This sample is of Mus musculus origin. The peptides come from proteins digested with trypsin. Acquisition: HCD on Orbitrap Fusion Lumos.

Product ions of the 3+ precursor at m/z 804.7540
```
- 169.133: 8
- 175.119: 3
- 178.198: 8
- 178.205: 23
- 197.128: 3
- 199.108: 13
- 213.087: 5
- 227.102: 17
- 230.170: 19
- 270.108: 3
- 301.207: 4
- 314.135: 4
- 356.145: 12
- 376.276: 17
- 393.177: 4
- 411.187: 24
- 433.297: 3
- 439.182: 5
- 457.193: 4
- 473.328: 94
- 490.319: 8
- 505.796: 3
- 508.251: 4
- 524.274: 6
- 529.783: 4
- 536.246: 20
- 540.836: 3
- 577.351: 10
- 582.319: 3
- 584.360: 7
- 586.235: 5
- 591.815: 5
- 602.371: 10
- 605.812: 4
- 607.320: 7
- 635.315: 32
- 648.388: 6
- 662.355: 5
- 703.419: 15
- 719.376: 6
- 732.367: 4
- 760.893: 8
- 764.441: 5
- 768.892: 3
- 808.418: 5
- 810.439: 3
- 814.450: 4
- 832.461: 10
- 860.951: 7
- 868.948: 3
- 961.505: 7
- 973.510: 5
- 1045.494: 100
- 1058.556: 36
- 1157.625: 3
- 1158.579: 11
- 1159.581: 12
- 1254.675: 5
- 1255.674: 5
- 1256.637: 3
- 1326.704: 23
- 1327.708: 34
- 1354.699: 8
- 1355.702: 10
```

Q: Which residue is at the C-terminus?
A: Lysine [K].

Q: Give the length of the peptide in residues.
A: It has 19 residues.

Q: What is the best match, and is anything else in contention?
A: YRSEVPPTDIPVPEETEPK(+229.16), almost certain, 99%

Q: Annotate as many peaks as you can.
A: 376.276: y1 | 473.328: y2 | 602.371: y3 | 703.419: y4 | 832.461: y5 | 961.505: y6 | 1058.556: y7 | 529.783: y7(2+) | 1157.625: y8 | 1254.675: y9 | 536.246: b4 | 635.315: b5 | 732.367: b6 | 1045.494: b9 | 1158.579: b10 | 1354.699: b12 | 584.360: y3-H2O | 814.450: y5-H2O | 508.251: a4 | 607.320: a5 | 1326.704: a12 | 169.133: internal VP-CO | 197.128: internal VP | 199.108: internal PT | 227.102: internal PE | 314.135: internal PTD | 356.145: internal PEE | 411.187: internal PPTD | 457.193: internal PEET | 524.274: internal PPTDI | 586.235: internal PEETE | 230.170: cleaved tag | 1159.581: b10 iso1 | 1255.674: y9 iso1 | 1327.708: a12 iso1 | 1355.702: b12 iso1

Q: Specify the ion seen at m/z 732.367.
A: m/z 732.367 corresponds to b6, i.e. the first 6 residues (YRSEVP), charge 1+.

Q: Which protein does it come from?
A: Glucosidase 2 subunit beta (Prkcsh, O08795), residues 280 to 298 (shared; other genes: 2).

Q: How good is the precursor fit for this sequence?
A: Expected m/z 804.7547; deviation -0.9 ppm.

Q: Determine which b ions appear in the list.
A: b4, b5, b6, b9, b10 and b12.